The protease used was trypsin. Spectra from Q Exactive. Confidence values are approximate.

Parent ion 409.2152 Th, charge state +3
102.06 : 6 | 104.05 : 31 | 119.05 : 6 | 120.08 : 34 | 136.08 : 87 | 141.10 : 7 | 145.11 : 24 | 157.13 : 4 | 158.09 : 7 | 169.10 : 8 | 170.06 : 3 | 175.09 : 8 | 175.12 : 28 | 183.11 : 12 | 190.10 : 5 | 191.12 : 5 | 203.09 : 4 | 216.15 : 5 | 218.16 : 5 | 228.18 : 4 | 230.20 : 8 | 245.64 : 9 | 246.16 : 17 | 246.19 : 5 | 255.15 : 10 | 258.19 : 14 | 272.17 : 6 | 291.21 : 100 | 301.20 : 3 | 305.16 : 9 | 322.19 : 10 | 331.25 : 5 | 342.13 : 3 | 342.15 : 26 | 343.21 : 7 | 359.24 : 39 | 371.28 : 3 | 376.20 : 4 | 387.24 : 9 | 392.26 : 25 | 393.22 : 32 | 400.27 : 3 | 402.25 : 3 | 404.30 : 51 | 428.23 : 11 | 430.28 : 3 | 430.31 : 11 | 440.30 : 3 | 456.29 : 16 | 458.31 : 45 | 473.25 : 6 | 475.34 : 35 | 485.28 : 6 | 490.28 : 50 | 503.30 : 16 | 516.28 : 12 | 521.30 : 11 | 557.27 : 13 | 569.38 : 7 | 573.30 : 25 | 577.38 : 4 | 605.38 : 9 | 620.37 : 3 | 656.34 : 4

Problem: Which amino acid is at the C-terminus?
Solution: Arginine (R).

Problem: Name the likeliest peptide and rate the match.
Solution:
- (+144.10)-LEEGYPAFR (0.99)

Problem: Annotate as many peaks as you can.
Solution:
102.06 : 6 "immonium E" | 104.05 : 31 "none" | 119.05 : 6 "none" | 120.08 : 34 "immonium F" | 136.08 : 87 "immonium Y" | 141.10 : 7 "none" | 145.11 : 24 "intact tag" | 157.13 : 4 "none" | 158.09 : 7 "y_1-NH3" | 169.10 : 8 "none" | 170.06 : 3 "none" | 175.09 : 8 "none" | 175.12 : 28 "y_1" | 183.11 : 12 "none" | 190.10 : 5 "none" | 191.12 : 5 "none" | 203.09 : 4 "none" | 216.15 : 5 "none" | 218.16 : 5 "none" | 228.18 : 4 "none" | 230.20 : 8 "a_1" | 245.64 : 9 "y_4 2+" | 246.16 : 17 "none" | 246.19 : 5 "none" | 255.15 : 10 "none" | 258.19 : 14 "b_1" | 272.17 : 6 "none" | 291.21 : 100 "none" | 301.20 : 3 "none" | 305.16 : 9 "y_2-NH3" | 322.19 : 10 "y_2" | 331.25 : 5 "none" | 342.13 : 3 "none" | 342.15 : 26 "none" | 343.21 : 7 "none" | 359.24 : 39 "a_2" | 371.28 : 3 "none" | 376.20 : 4 "y_3-NH3" | 387.24 : 9 "b_2" | 392.26 : 25 "none" | 393.22 : 32 "y_3" | 400.27 : 3 "none" | 402.25 : 3 "none" | 404.30 : 51 "none" | 428.23 : 11 "none" | 430.28 : 3 "none" | 430.31 : 11 "none" | 440.30 : 3 "none" | 456.29 : 16 "none" | 458.31 : 45 "none" | 473.25 : 6 "y_4-NH3" | 475.34 : 35 "none" | 485.28 : 6 "none" | 490.28 : 50 "y_4" | 503.30 : 16 "none" | 516.28 : 12 "b_3" | 521.30 : 11 "none" | 557.27 : 13 "none" | 569.38 : 7 "none" | 573.30 : 25 "b_4" | 577.38 : 4 "none" | 605.38 : 9 "none" | 620.37 : 3 "none" | 656.34 : 4 "none"

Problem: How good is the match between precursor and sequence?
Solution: A theoretical m/z of 409.2160 puts the error at -1.9 ppm.

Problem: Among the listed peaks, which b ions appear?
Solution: b1, b2, b3 and b4.

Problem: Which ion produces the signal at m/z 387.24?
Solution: Identity of m/z 387.24: b_2 - the first 2 residues (LE), charge 1+.

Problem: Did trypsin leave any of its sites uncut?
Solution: There are none.